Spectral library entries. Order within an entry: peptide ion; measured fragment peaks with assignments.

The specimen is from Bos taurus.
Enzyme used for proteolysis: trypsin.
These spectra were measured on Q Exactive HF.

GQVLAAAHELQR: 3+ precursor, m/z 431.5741
98.984(32)
99.124(7)
110.071(21) <H immonium>
120.081(11)
129.066(22)
129.102(15)
141.066(11)
147.113(8)
152.034(10)
154.050(14)
157.134(8)
158.092(8) <a2>
169.061(39) <b2-NH3>
170.060(10)
171.076(10)
171.149(100)
173.128(19)
175.119(31) <y1>
183.114(8)
185.128(15)
185.165(23)
186.087(84) <b2>
199.144(31)
201.124(11)
203.103(53)
208.953(13)
210.951(8)
212.973(12)
213.159(18)
214.118(9) <int(AAA)>
231.097(46)
240.133(8)
250.118(7)
255.145(9)
256.165(10) <int(LAA)>
272.172(14)
284.198(8) <int(VLA)>
285.156(8) <b3>
288.204(14)
341.684(32) <y5 2+>
361.027(11)
377.202(14) <y6 2+>
412.721(20) <y7 2+>
416.260(12) <y3>
448.239(54) <y8 2+>
462.227(12)
504.783(48) <y9 2+>
518.292(31)
545.305(21) <y4>
548.318(16)
549.319(21)
554.316(12) <y10 2+>
609.832(9) <y11-NH3 2+>
631.377(59)
662.361(68)
663.362(96)
682.364(34) <y5>
683.349(10)
684.395(8)
753.395(22) <y6>
762.437(15)
789.089(8)
824.439(16) <y7>
895.470(24) <y8>
Probability correct: 99%

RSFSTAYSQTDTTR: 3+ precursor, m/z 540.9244
129.103(11)
136.076(100) <Y immonium>
166.671(6)
173.128(8)
175.118(12) <y1>
199.070(6)
211.902(6)
212.956(12)
212.977(13)
265.118(28)
293.110(9)
299.138(11)
305.772(6)
371.700(6)
377.214(8) <y3>
416.261(15)
430.366(8)
452.627(6)
492.239(11) <y4>
501.277(17)
529.450(7)
531.769(13)
579.297(9)
593.294(14) <y5>
622.329(9) <a6>
647.482(8)
650.324(31) <b6>
721.342(7) <y6>
751.330(26)
761.658(7)
808.379(10) <y7>
813.385(8) <b7>
880.385(10)
Probability correct: 99%

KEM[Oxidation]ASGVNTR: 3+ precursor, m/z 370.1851
84.045(11) <E-H2O immonium>
84.081(29) <K-NH3 immonium>
86.097(66)
87.055(4) <N immonium>
88.040(6)
101.071(8)
102.055(5) <E immonium>
110.072(25)
112.086(4) <R-NH3 immonium>
113.071(8)
115.086(4)
129.103(28)
130.087(6)
136.075(4)
147.113(11)
158.093(10) <y1-NH3>
166.061(14)
169.132(4)
173.127(4)
175.119(23) <y1>
185.093(7)
187.144(14)
189.087(8)
212.977(4)
213.087(20)
215.140(7)
217.081(4)
223.155(8)
230.113(21)
234.122(9)
242.151(9)
246.156(16)
251.151(21)
253.094(6)
255.143(4)
262.134(4)
273.120(18) <b5-H2O 2+>
276.165(5) <y2>
305.140(4)
314.146(100)
321.820(5)
327.163(5)
353.164(7)
361.683(6)
373.181(7) <y3-NH3>
375.198(11)
390.210(36) <y3>
405.178(4) <b3>
472.246(5) <y4-NH3>
476.213(5) <b4>
489.273(4) <y4>
490.225(44)
498.238(9)
506.244(4)
523.259(4)
524.264(10)
538.229(4)
546.302(12) <y5>
556.265(4)
561.258(4)
602.254(4) <b6-H2O>
620.269(8) <b6>
625.256(8)
627.285(15)
Probability correct: 99%

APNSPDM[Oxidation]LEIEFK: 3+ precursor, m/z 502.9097
120.081(36) <F immonium>
129.102(42) <y1-H2O>
130.086(20) <y1-NH3>
131.118(46)
141.102(24) <a2>
147.112(40) <y1>
169.098(9) <b2>
183.149(7)
197.129(12)
212.102(7) <int(PN)>
212.951(11)
212.984(10)
215.139(17) <int(LE-CO)>
218.150(16)
225.123(33) <int(LE-H2O)>
242.150(63)
243.133(36) <int(LE)>
272.162(7)
276.170(12) <y2-H2O>
282.180(14)
294.181(100) <y2>
297.630(10)
299.063(8)
299.135(13) <int(PNS)>
303.559(8)
310.146(9)
324.637(10)
331.169(10)
333.152(8)
342.177(7) <a4>
352.165(9) <b4-H2O>
356.140(13)
356.634(25)
360.123(14) <int(PDM[Oxidation])>
365.146(18)
370.171(21) <b4>
372.177(12) <int(EIE)>
387.201(7)
390.202(7) <int(IEF)>
405.213(37) <y3-H2O>
423.223(19) <y3>
426.268(15)
428.286(56)
437.243(10)
437.748(10)
451.894(9)
452.228(10)
457.897(20)
460.274(8)
511.211(9) <int(PNSPD)>
536.306(57) <y4>
582.251(67) <b6>
584.378(22)
647.339(22) <y5-H2O>
665.355(60) <y5>
687.380(11)
688.386(11)
711.270(10) <b7-H2O>
712.264(14) <b7-NH3>
729.282(33) <b7>
731.443(15)
745.418(11)
763.436(34)
778.438(29) <y6>
Probability correct: 99%